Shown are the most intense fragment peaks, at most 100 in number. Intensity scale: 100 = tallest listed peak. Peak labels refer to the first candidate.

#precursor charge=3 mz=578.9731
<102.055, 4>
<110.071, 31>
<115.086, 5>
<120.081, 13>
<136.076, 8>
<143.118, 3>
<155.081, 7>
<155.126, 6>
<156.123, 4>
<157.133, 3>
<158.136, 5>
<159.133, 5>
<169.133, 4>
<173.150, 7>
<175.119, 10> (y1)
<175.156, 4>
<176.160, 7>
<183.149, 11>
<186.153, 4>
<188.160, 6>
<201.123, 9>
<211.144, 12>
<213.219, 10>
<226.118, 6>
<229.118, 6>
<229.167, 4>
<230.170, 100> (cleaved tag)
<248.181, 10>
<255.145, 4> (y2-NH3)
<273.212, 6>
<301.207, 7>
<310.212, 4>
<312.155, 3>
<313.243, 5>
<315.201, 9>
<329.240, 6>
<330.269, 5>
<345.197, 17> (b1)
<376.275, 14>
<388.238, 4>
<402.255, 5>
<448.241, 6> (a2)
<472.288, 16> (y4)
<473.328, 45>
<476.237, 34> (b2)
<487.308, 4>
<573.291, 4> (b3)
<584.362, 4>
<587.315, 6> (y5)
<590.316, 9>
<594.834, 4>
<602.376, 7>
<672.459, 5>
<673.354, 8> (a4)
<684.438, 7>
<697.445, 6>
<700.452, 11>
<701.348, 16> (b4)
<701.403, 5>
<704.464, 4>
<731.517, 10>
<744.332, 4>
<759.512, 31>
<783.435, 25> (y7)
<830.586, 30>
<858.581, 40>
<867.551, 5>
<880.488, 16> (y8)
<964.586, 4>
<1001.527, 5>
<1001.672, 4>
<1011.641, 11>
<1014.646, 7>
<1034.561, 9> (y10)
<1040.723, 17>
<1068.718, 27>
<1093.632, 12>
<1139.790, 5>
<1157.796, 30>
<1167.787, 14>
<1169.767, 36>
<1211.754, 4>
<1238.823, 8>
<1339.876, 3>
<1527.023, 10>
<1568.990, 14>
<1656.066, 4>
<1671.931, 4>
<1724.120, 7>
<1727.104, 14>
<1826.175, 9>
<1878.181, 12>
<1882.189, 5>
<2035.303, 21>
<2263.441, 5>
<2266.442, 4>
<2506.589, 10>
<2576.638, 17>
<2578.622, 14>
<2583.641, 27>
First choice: [TMT6plex]-DMPQPGPPVDISPR
Confidence: high
Chemical formula: C73[13C]4H124N19[15N]O23S; Bond coverage: 9 of 13; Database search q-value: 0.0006

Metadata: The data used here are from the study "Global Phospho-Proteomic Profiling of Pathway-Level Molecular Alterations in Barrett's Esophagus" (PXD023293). The sample was sourced from Homo sapiens. The sample: material: esophageal biopsy; multiplexed: Barrett's esophagus, paired adjacent normal and non-Barrett's control biopsies. Digestion protease: trypsin. Spectra from Q Exactive HF-X. Fragments with a clear isotope pattern were recalculated as singly charged ions.